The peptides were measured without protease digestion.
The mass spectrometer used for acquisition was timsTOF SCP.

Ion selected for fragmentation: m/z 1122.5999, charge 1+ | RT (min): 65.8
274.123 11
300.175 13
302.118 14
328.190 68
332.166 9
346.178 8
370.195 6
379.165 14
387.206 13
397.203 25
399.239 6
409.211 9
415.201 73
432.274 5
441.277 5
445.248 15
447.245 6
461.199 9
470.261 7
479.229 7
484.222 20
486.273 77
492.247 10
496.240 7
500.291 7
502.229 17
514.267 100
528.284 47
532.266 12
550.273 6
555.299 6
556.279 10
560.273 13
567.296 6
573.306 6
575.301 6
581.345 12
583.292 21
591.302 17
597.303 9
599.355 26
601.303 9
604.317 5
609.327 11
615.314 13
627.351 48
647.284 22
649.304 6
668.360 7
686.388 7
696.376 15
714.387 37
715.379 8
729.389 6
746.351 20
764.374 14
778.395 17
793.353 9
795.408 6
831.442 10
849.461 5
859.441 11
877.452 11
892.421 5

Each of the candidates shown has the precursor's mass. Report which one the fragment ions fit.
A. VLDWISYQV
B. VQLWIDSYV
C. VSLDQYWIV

Final answer: A, VLDWISYQV.

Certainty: high, 99%
Identified fragments:
514.27 b4
486.27 a4
415.20 LDW internal
328.19 b3
627.35 b5
528.28 LDWI internal
714.39 b6
599.36 a5
502.23 DWIS internal
696.38 b6-H2O
379.17 SYQ internal
387.21 WIS internal
859.44 b7-H2O
877.45 b7
609.33 y5
492.25 ISYQ internal
409.21 y3
715.38 b6 13C
686.39 a6
496.24 y4
795.41 y6
550.27 WISY internal
892.42 y7-H2O
849.46 a7